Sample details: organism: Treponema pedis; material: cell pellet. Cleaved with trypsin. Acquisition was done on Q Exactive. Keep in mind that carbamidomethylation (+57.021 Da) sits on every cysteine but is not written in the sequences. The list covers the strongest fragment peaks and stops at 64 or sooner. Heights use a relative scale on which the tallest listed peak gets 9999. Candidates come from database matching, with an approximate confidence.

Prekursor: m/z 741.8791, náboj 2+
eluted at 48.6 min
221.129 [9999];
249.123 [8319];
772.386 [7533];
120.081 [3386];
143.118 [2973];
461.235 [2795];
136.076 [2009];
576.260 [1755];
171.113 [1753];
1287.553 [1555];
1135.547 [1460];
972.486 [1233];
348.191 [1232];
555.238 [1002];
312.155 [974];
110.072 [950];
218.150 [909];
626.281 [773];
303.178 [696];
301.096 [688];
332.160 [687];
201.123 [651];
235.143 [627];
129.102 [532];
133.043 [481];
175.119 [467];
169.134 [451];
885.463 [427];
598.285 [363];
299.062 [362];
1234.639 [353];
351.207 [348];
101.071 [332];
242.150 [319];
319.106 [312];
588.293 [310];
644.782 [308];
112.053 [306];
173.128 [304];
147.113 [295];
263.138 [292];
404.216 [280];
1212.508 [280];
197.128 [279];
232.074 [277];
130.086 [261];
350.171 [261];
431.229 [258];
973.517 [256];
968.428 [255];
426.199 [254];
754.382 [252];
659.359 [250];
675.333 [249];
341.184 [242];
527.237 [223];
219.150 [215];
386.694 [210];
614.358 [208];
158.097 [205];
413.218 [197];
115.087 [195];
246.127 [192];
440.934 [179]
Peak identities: y1+ 147.113; y2+ 218.150; y4+ 404.216; y5+ 461.235; y6+ 576.260; y7+ 675.333; y8+ 772.386; y8++ 386.694; y9+ 885.463; y10+ 972.486; y11+ 1135.547; y12+ 1234.639; b2+ 249.123; b3+ 348.191; b5+ 598.285; y1-H2O+ 129.102; y1-NH3+ 130.086; y2-NH3+ 201.123; y8-H2O+ 754.382; a2+ 221.129; PV-CO internal 169.134; PV internal 197.128; VY-CO internal 235.143; VY internal 263.138; PVD internal 312.155; VYS-H2O internal 332.160; VYS internal 350.171; PVDGG internal 426.199; PVDGGE internal 555.238; imm(F) 120.081; imm(Y) 136.076
Call: TFVYSLPVDGGEAK, probability 99%
Modified residues: none
Bond coverage: 11 of 13
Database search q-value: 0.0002
Protein match: Peptidase S9 prolyl oligopeptidase (TPE_0725, S6A342)
Position in protein: 91-104
Neutral mass: 1481.744 Da